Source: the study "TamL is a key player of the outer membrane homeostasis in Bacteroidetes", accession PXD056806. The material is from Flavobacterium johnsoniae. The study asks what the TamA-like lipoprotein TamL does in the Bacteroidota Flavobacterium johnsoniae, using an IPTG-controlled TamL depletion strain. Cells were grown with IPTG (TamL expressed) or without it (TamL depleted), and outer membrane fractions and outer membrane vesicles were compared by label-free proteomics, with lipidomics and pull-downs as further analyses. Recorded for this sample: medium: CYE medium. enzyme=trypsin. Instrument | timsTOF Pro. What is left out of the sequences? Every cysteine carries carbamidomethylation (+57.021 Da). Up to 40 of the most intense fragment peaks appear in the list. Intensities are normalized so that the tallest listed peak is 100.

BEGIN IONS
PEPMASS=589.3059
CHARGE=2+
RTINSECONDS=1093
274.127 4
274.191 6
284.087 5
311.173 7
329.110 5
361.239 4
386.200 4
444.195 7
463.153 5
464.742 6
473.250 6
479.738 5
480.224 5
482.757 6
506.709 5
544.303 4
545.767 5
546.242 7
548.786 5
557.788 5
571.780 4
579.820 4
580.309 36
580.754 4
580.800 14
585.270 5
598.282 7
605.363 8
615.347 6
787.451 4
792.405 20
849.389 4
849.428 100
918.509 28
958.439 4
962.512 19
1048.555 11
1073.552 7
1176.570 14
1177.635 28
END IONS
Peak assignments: 361.239 -> y(3) | 792.405 -> y(7) | 849.428 -> y(8) | 962.512 -> y(9) | 386.200 -> b(4) | 473.250 -> y(9)-NH3 2+ | 311.173 -> b(3)-H2O | 580.800 -> parent-NH3 2+
Call: NTIGNETSTIK
Match probability: 0.90
PTMs: none; Calculated monoisotopic mass: 1176.5986 Da; Precursor error: -1.2 ppm; Share of listed intensity explained: 40%; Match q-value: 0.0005; Taxon: Flavobacterium johnsoniae; Precursor neutral mass: 1176.597 Da